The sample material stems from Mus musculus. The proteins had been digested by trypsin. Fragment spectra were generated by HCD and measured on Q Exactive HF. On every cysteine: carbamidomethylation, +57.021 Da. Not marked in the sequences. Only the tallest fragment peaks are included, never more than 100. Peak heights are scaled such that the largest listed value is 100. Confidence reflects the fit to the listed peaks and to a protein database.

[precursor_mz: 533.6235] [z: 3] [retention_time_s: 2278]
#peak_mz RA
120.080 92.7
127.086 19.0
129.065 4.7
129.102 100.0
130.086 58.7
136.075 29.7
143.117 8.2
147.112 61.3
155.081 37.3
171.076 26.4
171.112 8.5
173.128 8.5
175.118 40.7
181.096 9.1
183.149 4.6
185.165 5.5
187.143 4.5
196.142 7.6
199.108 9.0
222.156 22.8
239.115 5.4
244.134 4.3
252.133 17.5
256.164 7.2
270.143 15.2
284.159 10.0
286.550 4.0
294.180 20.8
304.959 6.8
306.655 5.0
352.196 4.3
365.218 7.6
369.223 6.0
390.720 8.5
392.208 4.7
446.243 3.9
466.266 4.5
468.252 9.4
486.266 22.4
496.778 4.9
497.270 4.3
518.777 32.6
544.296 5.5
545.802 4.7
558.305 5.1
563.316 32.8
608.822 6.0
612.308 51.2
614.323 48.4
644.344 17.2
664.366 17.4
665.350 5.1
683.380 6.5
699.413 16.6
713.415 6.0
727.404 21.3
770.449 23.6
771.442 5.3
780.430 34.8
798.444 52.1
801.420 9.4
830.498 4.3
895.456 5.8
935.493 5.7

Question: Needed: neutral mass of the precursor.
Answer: Applying (m/z − 1.00728) × 3 yields 1597.849 Da.

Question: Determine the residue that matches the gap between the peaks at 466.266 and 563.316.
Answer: Taking the difference yields 97.050, in agreement with proline (P), residue mass 97.053.

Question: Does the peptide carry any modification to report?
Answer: No, there is none to report.

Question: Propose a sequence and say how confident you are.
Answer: RLSEQLAHTPTAFK
Match probability: 99%

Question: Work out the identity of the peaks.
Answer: immonium F = 120.08, b2-NH3++ = 127.09, y1-H2O = 129.10, y1-NH3 = 130.09, y1 = 147.11, int(TP-CO) = 171.11, int(TP-H2O) = 181.10, int(TP) = 199.11, int(HT) = 239.12, int(PTA-H2O) = 252.13, int(PTA) = 270.14, y2 = 294.18, y3 = 365.22, b7-H2O++ = 390.72, y7-H2O++ = 392.21, y4 = 466.27, b8++ = 468.25, b4 = 486.27, b9++ = 518.78, b10-H2O++ = 558.31, y5 = 563.32, b11-H2O++ = 608.82, b5 = 614.32, b12-H2O++ = 644.34, y6 = 664.37, y12++ = 665.35, a6 = 699.41, b6 = 727.40, a7 = 770.45, b7-H2O = 780.43, b7 = 798.44, y7 = 801.42, b8 = 935.49